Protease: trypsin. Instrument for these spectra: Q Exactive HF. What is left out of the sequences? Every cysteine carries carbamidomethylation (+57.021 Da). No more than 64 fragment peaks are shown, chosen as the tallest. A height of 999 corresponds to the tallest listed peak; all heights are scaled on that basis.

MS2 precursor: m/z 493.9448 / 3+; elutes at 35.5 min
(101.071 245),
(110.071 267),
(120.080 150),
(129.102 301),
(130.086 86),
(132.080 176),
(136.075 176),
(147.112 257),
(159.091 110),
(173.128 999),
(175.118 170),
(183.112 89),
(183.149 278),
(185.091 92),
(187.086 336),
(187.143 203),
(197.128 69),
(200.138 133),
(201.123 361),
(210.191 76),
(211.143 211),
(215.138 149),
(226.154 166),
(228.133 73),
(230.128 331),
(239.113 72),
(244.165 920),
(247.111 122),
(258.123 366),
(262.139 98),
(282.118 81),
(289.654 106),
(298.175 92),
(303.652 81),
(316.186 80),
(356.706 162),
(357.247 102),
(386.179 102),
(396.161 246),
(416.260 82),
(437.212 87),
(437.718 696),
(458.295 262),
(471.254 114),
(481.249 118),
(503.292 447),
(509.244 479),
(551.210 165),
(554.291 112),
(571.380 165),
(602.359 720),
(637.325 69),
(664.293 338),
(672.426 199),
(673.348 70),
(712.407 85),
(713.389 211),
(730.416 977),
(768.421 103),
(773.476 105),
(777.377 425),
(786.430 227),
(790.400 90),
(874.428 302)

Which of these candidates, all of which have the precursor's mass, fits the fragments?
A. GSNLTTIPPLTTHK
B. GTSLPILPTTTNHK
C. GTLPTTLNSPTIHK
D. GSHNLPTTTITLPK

It is D, GSHNLPTTTITLPK. Match counts for b and y ions: 1 for A, 1 for B, 1 for C and 11 for D.

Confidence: 99%
Peak identities: [(110.071, "immonium H"), (129.102, "y1-H2O"), (130.086, "y1-NH3"), (147.112, "y1"), (226.154, "y2-H2O"), (244.165, "y2"), (282.118, "b3"), (298.175, "internal TTI-H2O"), (303.652, "b6^2"), (316.186, "internal TTI"), (357.247, "y3"), (396.161, "b4"), (458.295, "y4"), (481.249, "a5"), (509.244, "b5"), (571.380, "y5"), (672.426, "y6"), (773.476, "y7")]